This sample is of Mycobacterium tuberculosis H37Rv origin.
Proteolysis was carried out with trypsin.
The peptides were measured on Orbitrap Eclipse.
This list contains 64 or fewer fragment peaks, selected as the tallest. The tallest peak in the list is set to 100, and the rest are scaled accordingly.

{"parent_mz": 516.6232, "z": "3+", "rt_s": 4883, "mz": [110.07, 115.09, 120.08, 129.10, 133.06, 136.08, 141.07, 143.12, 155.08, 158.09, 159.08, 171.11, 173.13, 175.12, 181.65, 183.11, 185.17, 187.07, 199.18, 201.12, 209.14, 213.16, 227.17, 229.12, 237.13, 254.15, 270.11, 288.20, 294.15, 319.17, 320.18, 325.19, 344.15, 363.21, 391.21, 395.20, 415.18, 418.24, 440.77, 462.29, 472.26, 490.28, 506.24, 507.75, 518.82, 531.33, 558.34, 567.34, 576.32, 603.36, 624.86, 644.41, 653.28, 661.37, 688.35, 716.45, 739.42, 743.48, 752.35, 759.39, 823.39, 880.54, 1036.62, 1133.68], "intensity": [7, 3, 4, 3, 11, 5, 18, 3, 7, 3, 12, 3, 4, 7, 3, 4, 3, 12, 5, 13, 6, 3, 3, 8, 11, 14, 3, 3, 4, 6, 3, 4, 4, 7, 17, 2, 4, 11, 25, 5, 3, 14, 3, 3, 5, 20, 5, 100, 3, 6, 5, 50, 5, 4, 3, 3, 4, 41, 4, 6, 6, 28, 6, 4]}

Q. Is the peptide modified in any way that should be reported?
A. No reportable modification.

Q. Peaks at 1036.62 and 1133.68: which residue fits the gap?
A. A residue mass of 97.05, that of proline (P), matches the observed gap of 97.06.

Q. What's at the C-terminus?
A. Arginine (R)

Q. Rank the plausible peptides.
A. {"ADLDPGVHVILVSGR": "near certain"}

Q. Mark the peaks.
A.
mz,ion
175.12,y1
319.17,y3
418.24,y4
531.33,y5
644.41,y6
743.48,y7
880.54,y8
440.77,y8++
1036.62,y10
518.82,y10++
1133.68,y11
567.34,y11++
624.86,y12++
187.07,b2
415.18,b4
158.09,y1-NH3
558.34,y11-H2O++
159.08,a2
155.08,internal PG
185.17,internal VI-CO
199.18,internal IL-CO
201.12,internal DL-CO
209.14,internal VH-CO
213.16,internal VI
227.17,internal IL
229.12,internal DL
237.13,internal VH
254.15,internal PGV
270.11,internal DPG
344.15,internal DLD
391.21,internal PGVH
490.28,internal PGVHV
603.36,internal PGVHVI
110.07,imm H

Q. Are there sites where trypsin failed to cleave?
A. Missed sites: 0.

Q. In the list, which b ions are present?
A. b2 and b4.

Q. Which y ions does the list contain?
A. y1, y3, y4, y5, y6, y7, y8, y10, y11 and y12.

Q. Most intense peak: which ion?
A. m/z 567.34 is due to y11++, that is, the last 11 residues (PGVHVILVSGR), charge 2+.